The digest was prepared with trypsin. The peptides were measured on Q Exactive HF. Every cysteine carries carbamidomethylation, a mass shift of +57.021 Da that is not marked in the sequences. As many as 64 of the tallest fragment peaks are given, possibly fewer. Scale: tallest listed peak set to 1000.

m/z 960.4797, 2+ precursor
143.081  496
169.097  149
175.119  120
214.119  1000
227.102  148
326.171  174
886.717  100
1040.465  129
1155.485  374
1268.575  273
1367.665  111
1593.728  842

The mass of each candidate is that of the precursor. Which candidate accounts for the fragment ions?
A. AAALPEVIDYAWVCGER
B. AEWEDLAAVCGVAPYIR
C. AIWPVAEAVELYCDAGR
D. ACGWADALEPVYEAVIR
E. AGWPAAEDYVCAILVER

A

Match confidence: 0.90
Ion assignments: 143.081 (b2), 175.119 (y1), 214.119 (b3), 227.102 (internal PE), 326.171 (internal PEV), 1040.465 (y8), 1155.485 (y9), 1268.575 (y10), 1593.728 (y13)